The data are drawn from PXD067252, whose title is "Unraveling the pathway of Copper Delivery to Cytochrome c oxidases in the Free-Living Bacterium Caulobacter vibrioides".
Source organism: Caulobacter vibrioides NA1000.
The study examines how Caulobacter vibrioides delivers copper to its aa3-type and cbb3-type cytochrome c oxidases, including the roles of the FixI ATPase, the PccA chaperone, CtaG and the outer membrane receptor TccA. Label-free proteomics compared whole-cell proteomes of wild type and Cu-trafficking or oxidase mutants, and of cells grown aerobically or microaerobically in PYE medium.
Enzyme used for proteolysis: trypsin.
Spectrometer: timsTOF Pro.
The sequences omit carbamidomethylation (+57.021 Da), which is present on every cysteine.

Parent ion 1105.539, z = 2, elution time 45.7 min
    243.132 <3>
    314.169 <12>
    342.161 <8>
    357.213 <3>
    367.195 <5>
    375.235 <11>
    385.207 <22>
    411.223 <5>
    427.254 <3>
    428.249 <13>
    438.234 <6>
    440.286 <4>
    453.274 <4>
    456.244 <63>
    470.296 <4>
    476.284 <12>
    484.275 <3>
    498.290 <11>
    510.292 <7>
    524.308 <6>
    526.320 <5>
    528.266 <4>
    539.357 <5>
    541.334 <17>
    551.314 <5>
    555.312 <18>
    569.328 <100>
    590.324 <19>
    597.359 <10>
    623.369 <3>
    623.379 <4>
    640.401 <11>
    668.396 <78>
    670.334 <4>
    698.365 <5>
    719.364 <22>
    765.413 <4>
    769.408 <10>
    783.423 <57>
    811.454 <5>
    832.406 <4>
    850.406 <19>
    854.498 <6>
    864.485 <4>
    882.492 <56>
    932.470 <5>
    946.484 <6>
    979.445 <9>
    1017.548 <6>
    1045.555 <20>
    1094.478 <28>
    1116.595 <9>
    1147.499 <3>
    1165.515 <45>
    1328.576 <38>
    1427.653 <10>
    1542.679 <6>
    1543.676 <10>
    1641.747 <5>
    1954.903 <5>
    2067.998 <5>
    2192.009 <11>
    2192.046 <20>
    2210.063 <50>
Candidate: AALEALVDVYADEMENTTVR (0.65); or AALEAIVDVYADEMENTTVR (0.30)
Fragment ions (first sequence):
569.328,b6
668.396,b7
456.244,b5
783.423,b8
882.492,b9
2210.063,precursor
1165.515,y10
1328.576,y11
1094.478,y9
719.364,y6
385.207,b4
1045.555,b10
850.406,y7
590.324,y5
541.334,a6
428.249,a5
476.284,y4
314.169,int. ALE
375.235,y3
640.401,a7
1543.676,y13 iso1
1427.653,y12
1116.595,b11
979.445,y8
854.498,a9
1542.679,y13
438.234,b5-H2O
551.314,b6-H2O
1641.747,y14
1954.903,y17
367.195,b4-H2O
2067.998,y18
765.413,b8-H2O
864.485,b9-H2O
243.132,int. LE
1147.499,y10-H2O
357.213,a4
427.254,int. LEAL